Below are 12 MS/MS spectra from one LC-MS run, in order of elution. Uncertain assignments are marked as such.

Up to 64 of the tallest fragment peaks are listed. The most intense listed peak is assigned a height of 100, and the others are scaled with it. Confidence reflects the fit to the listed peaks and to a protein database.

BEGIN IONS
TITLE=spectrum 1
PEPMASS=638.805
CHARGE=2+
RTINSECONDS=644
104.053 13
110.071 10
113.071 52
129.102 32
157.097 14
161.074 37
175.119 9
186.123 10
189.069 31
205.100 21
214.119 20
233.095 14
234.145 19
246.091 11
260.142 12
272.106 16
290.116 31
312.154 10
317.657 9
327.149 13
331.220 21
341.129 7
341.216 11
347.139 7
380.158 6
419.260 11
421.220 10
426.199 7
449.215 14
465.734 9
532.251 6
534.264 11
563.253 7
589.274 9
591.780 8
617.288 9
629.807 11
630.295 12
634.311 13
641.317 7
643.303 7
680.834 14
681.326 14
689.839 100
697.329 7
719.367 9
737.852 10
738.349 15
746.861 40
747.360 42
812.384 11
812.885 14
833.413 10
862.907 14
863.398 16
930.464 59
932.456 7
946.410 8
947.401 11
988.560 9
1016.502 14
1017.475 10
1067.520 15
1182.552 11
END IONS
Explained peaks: immonium M at 104.053 | y1 at 175.119 | a2 at 186.123 | b2 at 214.119 | y5^2+ at 317.657 | y2 at 331.220 | y9^2+ at 532.251 | y10^2+ at 589.274 | y5-NH3 at 617.288 | prec-H2O^2+ at 629.807 | prec-NH3^2+ at 630.295 | y5 at 634.311 | b6 at 643.303 | y8-NH3 at 947.401
Putative peptide: VNVSQDMGDRR
Chance of being right: 99%
Elemental formula: C49H85N19O19S
Theoretical neutral mass: 1275.5990 Da
Protein match: Outer membrane autotransporter barrel domain protein (Amuc_1537, B2ULH1)
Protein positions: 3074-3084
Taxon: Akkermansia muciniphila
Apparently also in the isolation window: GMTMNPVDHPNGGGEGKSK, charge 3, m/z 638.29; its peaks: b2 at 189.069 | y2 at 234.145 | b3 at 290.116 | y4 at 419.260 | y8 at 719.367 | y9 at 833.413 | y10 at 930.464 | y11 at 1067.520 | y12 at 1182.552

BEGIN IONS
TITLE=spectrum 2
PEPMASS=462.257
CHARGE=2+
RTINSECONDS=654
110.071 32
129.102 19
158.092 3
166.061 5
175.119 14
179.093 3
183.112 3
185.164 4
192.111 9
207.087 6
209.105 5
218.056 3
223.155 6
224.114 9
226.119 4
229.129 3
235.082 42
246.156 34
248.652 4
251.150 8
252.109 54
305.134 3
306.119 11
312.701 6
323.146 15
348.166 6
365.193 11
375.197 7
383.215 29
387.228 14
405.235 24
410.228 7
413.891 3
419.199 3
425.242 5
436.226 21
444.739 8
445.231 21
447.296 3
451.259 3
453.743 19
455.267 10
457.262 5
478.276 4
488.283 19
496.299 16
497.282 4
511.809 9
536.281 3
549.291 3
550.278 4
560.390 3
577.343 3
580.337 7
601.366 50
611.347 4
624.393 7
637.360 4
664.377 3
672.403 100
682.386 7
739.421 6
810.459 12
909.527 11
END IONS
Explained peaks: immonium H at 110.071 | y1-NH3 at 158.092 | y1 at 175.119 | HA internal at 209.105 | a2 at 224.114 | y2-NH3 at 229.129 | b2-NH3 at 235.082 | y2 at 246.156 | b2 at 252.109 | b3-H2O at 305.134 | b3-NH3 at 306.119 | b3 at 323.146 | y3 at 375.197 | y7^2+ at 405.235 | b4-NH3 at 419.199 | b4 at 436.226 | prec-NH3^2+ at 453.743 | y4 at 488.283 | y5 at 601.366 | y6 at 672.403
Putative peptide: NHALLEAR
Chance of being right: 99%
Elemental formula: C39H66N14O12
Theoretical neutral mass: 922.4985 Da
Protein match: Homoserine dehydrogenase (Amuc_1964, B2UNR1)
Protein positions: 27-34
Taxon: Akkermansia muciniphila
Apparently also in the isolation window: LNHLVADKIHAR, charge 3, m/z 462.94; its peaks: b3 at 365.193 | y3 at 383.215 | b4 at 478.276 | y4 at 496.299 | b5 at 577.343 | y5 at 624.393 | y6 at 739.421 | y7 at 810.459 | y8 at 909.527

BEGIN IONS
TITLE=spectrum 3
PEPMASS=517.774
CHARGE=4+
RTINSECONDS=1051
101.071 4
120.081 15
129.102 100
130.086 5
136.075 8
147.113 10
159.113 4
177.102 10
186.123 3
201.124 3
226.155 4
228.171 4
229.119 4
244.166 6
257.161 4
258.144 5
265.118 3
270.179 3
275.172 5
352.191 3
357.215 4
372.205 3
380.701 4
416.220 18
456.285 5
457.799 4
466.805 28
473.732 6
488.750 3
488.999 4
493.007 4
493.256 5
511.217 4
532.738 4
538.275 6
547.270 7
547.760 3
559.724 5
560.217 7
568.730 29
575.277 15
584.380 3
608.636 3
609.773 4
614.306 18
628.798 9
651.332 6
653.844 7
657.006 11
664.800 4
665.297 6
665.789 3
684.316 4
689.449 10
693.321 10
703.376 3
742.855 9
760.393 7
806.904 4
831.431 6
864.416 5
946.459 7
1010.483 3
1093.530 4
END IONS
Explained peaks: immonium Q at 101.071 | immonium F at 120.081 | y1-H2O at 129.102 | y1-NH3 at 130.086 | immonium Y at 136.075 | y1 at 147.113 | GK internal at 186.123 | LD-CO internal at 201.124 | b2 at 228.171 | LD internal at 229.119 | y2-H2O at 257.161 | y2-NH3 at 258.144 | y2 at 275.172 | y6^2+ at 352.191 | KLD internal at 357.215 | y7^2+ at 380.701 | y8^2+ at 416.220 | b4 at 456.285 | y9^2+ at 473.732 | y17^4+ at 493.007 | y17^4+ M+1 at 493.256 | y14^3+ at 538.275 | y10^2+ at 547.270 | y5 at 575.277 | b5 at 584.380 | y16^3+ at 614.306 | y11^2+ at 628.798 | y17^3+ at 657.006 | y12-H2O^2+ at 684.316 | y12^2+ at 693.321 | y6 at 703.376 | y13^2+ at 742.855 | y7 at 760.393 | y14^2+ at 806.904 | y8 at 831.431 | y15^2+ at 864.416 | y9 at 946.459 | y10 at 1093.530
Putative peptide: VKLDKVEYFDAGKGNEQK
Chance of being right: 99%
Elemental formula: C92H146N24O30
Theoretical neutral mass: 2067.0637 Da
Protein match: Outer membrane protein assembly factor BamA (Amuc_1053, B2UQZ4)
Protein positions: 281-298
Taxon: Akkermansia muciniphila

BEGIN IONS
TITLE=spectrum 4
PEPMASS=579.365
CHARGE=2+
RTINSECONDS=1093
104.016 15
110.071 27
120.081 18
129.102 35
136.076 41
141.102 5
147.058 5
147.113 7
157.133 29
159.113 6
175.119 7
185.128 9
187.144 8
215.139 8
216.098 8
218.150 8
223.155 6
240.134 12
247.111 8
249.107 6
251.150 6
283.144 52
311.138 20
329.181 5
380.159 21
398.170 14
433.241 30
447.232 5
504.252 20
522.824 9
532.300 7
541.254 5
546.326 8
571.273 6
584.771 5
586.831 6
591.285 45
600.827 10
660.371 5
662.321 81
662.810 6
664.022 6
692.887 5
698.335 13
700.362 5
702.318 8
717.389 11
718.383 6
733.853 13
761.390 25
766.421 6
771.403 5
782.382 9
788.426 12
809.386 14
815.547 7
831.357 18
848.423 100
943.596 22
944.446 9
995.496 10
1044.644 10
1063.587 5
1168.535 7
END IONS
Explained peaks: y1-H2O at 129.102 | y1 at 147.113 | a2 at 187.144 | b2 at 215.139 | y11^2+ at 522.824 | y10 at 943.596 | y11 at 1044.644
Putative peptide: ITGAGTLVLGKK
Chance of being right: 90%
Elemental formula: C52H96N14O15
Theoretical neutral mass: 1156.7180 Da
Protein match: Outer membrane autotransporter barrel domain protein (Amuc_0584, B2UPE4)
Protein positions: 1002-1013
Taxon: Akkermansia muciniphila
Apparently also in the isolation window: YFSVASGGGTGR, charge 2, m/z 579.78; its peaks: y1 at 175.119 | b2 at 311.138 | b3 at 398.170 | y5 at 447.232 | y6 at 504.252 | y7 at 591.285 | y8 at 662.321 | y9 at 761.390 | y10 at 848.423 | y11 at 995.496

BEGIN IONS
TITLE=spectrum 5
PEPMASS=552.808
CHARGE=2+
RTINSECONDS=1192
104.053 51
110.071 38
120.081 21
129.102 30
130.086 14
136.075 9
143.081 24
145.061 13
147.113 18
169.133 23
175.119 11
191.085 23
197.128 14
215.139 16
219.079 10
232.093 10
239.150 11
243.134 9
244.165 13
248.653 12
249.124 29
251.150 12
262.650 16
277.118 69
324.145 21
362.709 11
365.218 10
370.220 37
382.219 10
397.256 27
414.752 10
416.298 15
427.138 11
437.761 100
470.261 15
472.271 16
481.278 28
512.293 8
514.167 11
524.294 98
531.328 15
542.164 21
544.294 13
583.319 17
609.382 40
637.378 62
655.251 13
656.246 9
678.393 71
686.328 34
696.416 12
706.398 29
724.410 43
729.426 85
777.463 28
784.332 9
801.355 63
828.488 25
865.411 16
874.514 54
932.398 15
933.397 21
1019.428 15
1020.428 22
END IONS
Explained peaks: immonium F at 120.081 | y1-H2O at 129.102 | y1-NH3 at 130.086 | y1 at 147.113 | a2 at 249.124 | b2 at 277.118 | y6^2+ at 365.218 | y7^2+ at 414.752 | y8-H2O^2+ at 470.261 | prec-NH3^2+ at 544.294 | y6 at 729.426 | y7 at 828.488
Putative peptide: FEVPSRLEK
Chance of being right: 90%
Elemental formula: C50H81N13O15
Theoretical neutral mass: 1103.5975 Da
Protein match: DNA-directed RNA polymerase subunit alpha (rpoA, B2UL53)
Protein positions: 20-28
Taxon: Akkermansia muciniphila
Apparently also in the isolation window: VRNPGLSMDCADHLK, charge 3, m/z 552.61; its peaks: b3 at 370.220 | y3 at 397.256 | b5 at 524.294 | y5 at 583.319 | b6 at 637.378 | y6 at 686.328 | b7 at 724.410 | y7 at 801.355 | y8 at 932.398 | y9 at 1019.428

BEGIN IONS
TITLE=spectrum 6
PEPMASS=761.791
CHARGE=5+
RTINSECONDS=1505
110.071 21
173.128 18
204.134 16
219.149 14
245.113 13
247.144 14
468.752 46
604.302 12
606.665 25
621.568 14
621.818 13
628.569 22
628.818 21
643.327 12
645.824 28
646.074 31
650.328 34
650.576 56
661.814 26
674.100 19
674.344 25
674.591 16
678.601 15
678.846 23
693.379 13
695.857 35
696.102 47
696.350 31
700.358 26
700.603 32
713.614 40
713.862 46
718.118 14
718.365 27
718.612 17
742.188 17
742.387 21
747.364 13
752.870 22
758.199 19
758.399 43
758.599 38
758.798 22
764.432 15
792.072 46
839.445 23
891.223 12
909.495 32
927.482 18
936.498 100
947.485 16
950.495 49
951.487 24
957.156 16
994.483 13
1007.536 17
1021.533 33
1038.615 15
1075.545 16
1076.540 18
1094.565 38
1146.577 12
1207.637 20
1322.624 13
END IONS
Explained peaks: immonium H at 110.071 | y2 at 245.113 | y8^2+ at 468.752 | b17^3+ at 606.665 | y6 at 742.387 | b23^3+ at 792.072 | y7 at 839.445 | b17^2+ at 909.495 | y8 at 936.498 | b28^3+ at 957.156 | y19^2+ at 994.483 | y9 at 1007.536 | b20-NH3^2+ at 1021.533 | y10 at 1094.565
Putative peptide: VPSVSRPDRPRPAFPSAPSGAEDHSLSAPPLRPMPE
Chance of being right: 90%
Elemental formula: C166H262N50O51S
Theoretical neutral mass: 3803.9166 Da
Protein match: Thioredoxin domain-containing protein (Amuc_1635, B2UM11)
Protein positions: 397-432
Taxon: Akkermansia muciniphila

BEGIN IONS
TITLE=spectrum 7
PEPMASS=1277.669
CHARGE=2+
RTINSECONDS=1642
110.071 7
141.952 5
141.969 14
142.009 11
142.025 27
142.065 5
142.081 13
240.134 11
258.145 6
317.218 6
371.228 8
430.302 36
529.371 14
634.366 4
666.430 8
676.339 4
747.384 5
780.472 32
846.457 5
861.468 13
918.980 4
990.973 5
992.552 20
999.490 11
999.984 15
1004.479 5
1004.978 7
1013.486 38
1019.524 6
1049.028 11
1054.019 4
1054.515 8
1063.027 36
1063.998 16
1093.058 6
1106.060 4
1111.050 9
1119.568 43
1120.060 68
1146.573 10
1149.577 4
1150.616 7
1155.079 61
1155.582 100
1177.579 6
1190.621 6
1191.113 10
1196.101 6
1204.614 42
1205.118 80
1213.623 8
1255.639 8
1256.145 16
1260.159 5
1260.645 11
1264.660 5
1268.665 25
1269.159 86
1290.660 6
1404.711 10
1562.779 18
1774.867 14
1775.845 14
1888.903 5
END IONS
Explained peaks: immonium H at 110.071 | b3-H2O at 240.134 | b3 at 258.145 | y3 at 317.218 | b4 at 371.228 | y4 at 430.302 | y5 at 529.371 | y6 at 666.430 | PDNHVL internal at 676.339 | y7 at 780.472 | y16^2+ at 861.468 | y17^2+ at 918.980 | y9 at 992.552 | b19-H2O^2+ at 1004.479 | b19-NH3^2+ at 1004.978 | b19^2+ at 1013.486 | b20-H2O^2+ at 1054.019 | b20-NH3^2+ at 1054.515 | b20^2+ at 1063.027 | b21-NH3^2+ at 1111.050 | b21^2+ at 1119.568 | b22-NH3^2+ at 1146.573 | y11 at 1150.616 | b22^2+ at 1155.079 | b22^2+ M+1 at 1155.582 | b11 at 1177.579 | b23-NH3^2+ at 1196.101 | b23^2+ at 1204.614 | b23^2+ M+1 at 1205.118 | y12 at 1264.660 | prec-H2O^2+ at 1268.665 | prec-NH3^2+ at 1269.159 | b12 at 1290.660 | b13 at 1404.711 | b15 at 1562.779 | b17 at 1774.867 | b18 at 1888.903
Putative peptide: ASVIFAEDTSRLNGTPDNHVLAVK
Chance of being right: 99%
Elemental formula: C111H180N32O37
Theoretical neutral mass: 2553.3187 Da
Protein match: Verru_Chthon cassette protein A (Amuc_0172, B2ULX2)
Protein positions: 640-663
Taxon: Akkermansia muciniphila

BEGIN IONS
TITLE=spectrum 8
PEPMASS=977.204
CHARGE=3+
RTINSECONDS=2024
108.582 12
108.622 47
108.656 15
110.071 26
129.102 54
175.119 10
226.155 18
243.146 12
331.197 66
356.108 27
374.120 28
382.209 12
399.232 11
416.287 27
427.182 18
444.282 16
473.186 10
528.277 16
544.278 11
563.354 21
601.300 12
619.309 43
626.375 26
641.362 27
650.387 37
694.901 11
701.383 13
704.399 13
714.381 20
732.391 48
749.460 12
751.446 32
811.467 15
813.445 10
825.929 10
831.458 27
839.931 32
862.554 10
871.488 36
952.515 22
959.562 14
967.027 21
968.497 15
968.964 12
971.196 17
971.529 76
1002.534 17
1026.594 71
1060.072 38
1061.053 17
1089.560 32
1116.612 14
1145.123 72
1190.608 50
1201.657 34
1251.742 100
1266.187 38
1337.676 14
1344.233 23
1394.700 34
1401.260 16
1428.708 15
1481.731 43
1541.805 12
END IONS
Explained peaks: immonium H at 110.071 | y1 at 175.119 | PK internal at 226.155 | b2 at 243.146 | b4-NH3 at 382.209 | b4 at 399.232 | b5 at 528.277 | y11^2+ at 626.375 | b6 at 641.362 | y12^2+ at 694.901 | y13^2+ at 751.446 | b8 at 811.467 | b15^2+ at 839.931 | b17^2+ at 952.515 | y17^2+ at 967.027 | prec-H2O^3+ at 971.196 | prec-NH3^3+ at 971.529 | y9 at 1026.594 | y18^2+ at 1060.072 | y19^2+ at 1116.612 | y20^2+ at 1145.123 | y21^2+ at 1201.657 | y11 at 1251.742 | y22^2+ at 1266.187 | y24^2+ at 1344.233 | y25^2+ at 1401.260 | b13 at 1428.708 | b14 at 1541.805
Putative peptide: KNGVEIGLWTQSDLHPKPEISALLQR
Chance of being right: 99%
Elemental formula: C131H213N37O39
Theoretical neutral mass: 2928.5821 Da
Protein match: Glycoside hydrolase family 31 (Amuc_1008, B2UQU9)
Protein positions: 381-406
Taxon: Akkermansia muciniphila

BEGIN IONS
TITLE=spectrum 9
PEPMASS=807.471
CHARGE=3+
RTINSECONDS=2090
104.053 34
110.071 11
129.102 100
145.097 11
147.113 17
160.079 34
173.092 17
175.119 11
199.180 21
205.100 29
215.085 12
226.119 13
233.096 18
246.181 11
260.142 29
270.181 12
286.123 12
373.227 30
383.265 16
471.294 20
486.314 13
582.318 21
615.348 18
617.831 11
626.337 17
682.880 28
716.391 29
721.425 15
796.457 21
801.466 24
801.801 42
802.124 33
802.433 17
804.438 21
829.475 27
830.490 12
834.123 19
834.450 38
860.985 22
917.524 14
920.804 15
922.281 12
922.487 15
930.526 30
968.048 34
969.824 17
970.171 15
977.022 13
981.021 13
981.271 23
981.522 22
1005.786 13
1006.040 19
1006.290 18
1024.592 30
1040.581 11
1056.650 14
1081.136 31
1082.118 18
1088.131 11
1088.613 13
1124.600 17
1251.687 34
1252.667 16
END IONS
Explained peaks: immonium M at 104.053 | immonium H at 110.071 | y1-H2O at 129.102 | y1 at 147.113 | PQ internal at 226.119 | y2 at 246.181 | b2 at 260.142 | b3 at 373.227 | y4 at 471.294 | b4 at 486.314 | y6 at 615.348 | y12-NH3^2+ at 617.831 | y12^2+ at 626.337 | y13^2+ at 682.880 | y7 at 716.391 | b14^2+ at 796.457 | prec-H2O^3+ at 801.466 | prec-NH3^3+ at 801.801 | y15^2+ at 804.438 | y8 at 829.475 | y16^2+ at 860.985 | y17^2+ at 917.524 | y9 at 930.526 | y18^2+ at 968.048 | y19^2+ at 1024.592 | b9 at 1056.650 | y20^2+ at 1081.136 | y12 at 1251.687
Putative peptide: MKLLTLLKDLPSHTLTGSPQVK
Chance of being right: 99%
Elemental formula: C109H190N28O31S
Theoretical neutral mass: 2419.3873 Da
Protein match: UDP-N-acetylmuramoyl-L-alanyl-D-glutamate--2,6-diaminopimelate ligase (murE, B2UPL3)
Protein positions: 1-22
Taxon: Akkermansia muciniphila

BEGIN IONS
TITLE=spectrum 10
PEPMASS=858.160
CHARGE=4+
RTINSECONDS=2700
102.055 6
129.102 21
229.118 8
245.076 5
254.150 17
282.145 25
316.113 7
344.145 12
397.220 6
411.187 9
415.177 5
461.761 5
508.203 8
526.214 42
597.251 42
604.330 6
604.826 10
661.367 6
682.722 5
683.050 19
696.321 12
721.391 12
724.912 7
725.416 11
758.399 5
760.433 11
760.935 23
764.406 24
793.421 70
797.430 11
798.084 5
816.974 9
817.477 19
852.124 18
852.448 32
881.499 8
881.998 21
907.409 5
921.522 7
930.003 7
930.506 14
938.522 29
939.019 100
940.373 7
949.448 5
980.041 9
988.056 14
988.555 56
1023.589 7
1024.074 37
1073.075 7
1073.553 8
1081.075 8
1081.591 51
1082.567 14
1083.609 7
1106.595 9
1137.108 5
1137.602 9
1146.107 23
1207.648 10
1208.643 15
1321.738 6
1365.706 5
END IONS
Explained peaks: immonium E at 102.055 | b16^2+ at 907.409 | y9 at 949.448
Putative peptide: HTQVAFFSQTHADDLDPDKTILECVEAAATR
Chance of being right: 60%

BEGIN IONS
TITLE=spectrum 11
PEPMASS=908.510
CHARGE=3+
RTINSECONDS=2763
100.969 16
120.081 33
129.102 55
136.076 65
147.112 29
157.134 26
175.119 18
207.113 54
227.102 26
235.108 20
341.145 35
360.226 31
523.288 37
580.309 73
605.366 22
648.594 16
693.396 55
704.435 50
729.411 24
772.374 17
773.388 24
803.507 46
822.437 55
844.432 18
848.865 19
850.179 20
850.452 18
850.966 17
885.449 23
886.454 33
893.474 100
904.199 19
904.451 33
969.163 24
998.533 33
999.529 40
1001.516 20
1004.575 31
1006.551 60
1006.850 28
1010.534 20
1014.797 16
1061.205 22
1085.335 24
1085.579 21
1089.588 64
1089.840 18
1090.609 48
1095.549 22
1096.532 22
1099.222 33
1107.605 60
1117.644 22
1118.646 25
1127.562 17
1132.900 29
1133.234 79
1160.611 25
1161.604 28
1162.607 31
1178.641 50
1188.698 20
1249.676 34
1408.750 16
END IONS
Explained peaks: y1-H2O at 129.102 | immonium Y at 136.076 | y1 at 147.112 | y3 at 360.226 | y4 at 523.288 | y5 at 580.309 | b5 at 605.366 | y6 at 693.396 | b6 at 704.435 | b16-NH3^2+ at 729.411 | b7 at 803.507 | y7 at 822.437 | b19-NH3^2+ at 850.966 | y8 at 893.474 | b10 at 1004.575 | y9 at 1006.551 | y22^2+ at 1010.534 | y10-H2O at 1089.588 | y10 at 1107.605 | y11-NH3 at 1161.604 | y11-NH3 M+1 at 1162.607 | y11 at 1178.641 | b12 at 1188.698 | y12 at 1249.676
Putative peptide: KYTVLVVGSGLAGASAAATLAELGYNVK
Chance of being right: 99%
Elemental formula: C123H203N31O38
Theoretical neutral mass: 2722.4905 Da
Protein match: succinate dehydrogenase (Amuc_0985, B2UQS9)
Protein positions: 41-68
Taxon: Akkermansia muciniphila

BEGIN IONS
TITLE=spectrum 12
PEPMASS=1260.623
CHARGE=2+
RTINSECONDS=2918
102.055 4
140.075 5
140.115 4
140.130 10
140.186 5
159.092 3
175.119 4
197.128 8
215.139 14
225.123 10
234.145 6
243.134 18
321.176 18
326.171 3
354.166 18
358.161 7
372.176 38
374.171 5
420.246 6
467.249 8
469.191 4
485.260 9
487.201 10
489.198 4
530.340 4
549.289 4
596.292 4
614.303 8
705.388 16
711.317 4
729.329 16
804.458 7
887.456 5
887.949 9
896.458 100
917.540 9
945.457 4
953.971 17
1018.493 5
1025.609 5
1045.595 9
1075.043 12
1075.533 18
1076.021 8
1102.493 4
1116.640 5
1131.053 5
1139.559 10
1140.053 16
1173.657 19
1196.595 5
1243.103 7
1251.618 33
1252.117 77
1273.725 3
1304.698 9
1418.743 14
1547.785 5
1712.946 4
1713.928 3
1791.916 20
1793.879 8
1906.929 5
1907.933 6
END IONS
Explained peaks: a1 at 102.055 | a2 at 215.139 | b2-H2O at 225.123 | y2 at 234.145 | b2 at 243.134 | y3 at 321.176 | b3-H2O at 354.166 | LED internal at 358.161 | b3 at 372.176 | PFE internal at 374.171 | y4 at 420.246 | b4-H2O at 467.249 | b4 at 485.260 | ELED internal at 487.201 | EDPF internal at 489.198 | y5 at 549.289 | b5-H2O at 596.292 | b5 at 614.303 | y6 at 705.388 | b6-H2O at 711.317 | b6 at 729.329 | y7 at 804.458 | y16-H2O^2+ at 887.456 | y16-NH3^2+ at 887.949 | y16^2+ at 896.458 | y8 at 917.540 | y17-NH3^2+ at 945.457 | y17^2+ at 953.971 | y18^2+ at 1018.493 | y9 at 1045.595 | y19^2+ at 1075.043 | b9 at 1102.493 | y10 at 1116.640 | y20^2+ at 1139.559 | y20^2+ M+1 at 1140.053 | y11 at 1173.657 | prec-H2O^2+ at 1251.618 | prec-H2O^2+ M+1 at 1252.117 | y12 at 1304.698 | y13 at 1418.743 | y14 at 1547.785 | y16 at 1791.916 | y17 at 1906.929 | y17 M+1 at 1907.933
Putative peptide: EIELEDPFENMGAQLVREVSSK
Chance of being right: 99%
Elemental formula: C108H174N28O39S
Theoretical neutral mass: 2519.2214 Da
Protein match: Chaperonin GroEL (groEL, B2UKV8)
Protein positions: 58-79
Taxon: Akkermansia muciniphila

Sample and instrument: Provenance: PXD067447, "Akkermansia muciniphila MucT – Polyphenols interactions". Species sampled: Akkermansia muciniphila ATCC BAA-835. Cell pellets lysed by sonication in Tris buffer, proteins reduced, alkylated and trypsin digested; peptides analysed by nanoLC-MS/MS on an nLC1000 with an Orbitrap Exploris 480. The sample: strain: MucT (ATCC BAA-835); material: cells; medium: basal medium; treatment: vehicle control; time: 21 h. Digestion: trypsin. Run on Orbitrap Exploris 480, fragmented with HCD.